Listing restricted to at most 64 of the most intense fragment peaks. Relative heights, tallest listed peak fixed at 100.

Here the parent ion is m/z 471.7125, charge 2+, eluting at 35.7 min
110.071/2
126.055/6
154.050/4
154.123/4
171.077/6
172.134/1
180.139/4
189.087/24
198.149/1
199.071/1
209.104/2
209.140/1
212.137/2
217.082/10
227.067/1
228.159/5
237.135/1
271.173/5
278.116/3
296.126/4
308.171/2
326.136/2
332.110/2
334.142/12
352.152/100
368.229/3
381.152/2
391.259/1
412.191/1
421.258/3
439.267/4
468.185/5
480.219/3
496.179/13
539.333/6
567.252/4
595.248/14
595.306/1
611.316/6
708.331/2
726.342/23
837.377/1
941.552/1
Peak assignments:
* 110.071 = H immonium
* 189.087 = a2
* 199.071 = b2-H2O
* 217.082 = b2
* 308.171 = internal AHV
* 332.110 = b3
* 368.229 = y3
* 381.152 = internal GDAH
* 421.258 = y4-H2O
* 439.267 = y4
* 611.316 = y6
* 708.331 = y7-H2O
* 726.342 = y7
* 837.377 = y8-H2O
Suggested sequence: SEDGDAHVL
Certainty: 99%
Chemical formula: C38H59N11O17
Calculated mass: 941.4090 Da
Precursor mass error: +1.5 ppm
Bonds covered: 4 of 8
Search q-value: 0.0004
Source protein: Proline-, glutamic acid- and leucine-rich protein 1 (PELP1, Q8IZL8)
Residues: 300-308
Order taken from the database: S1-E2, G4-D5, H7-L9

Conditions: Biological source: Homo sapiens. Conditions of this sample: material: primary tumor tissue (colon); clinical group: colorectal adenocarcinoma; extract: HLA class I peptides (W6/32 immunoprecipitation). There was no protease digestion in this experiment. Spectra from Orbitrap Ascend.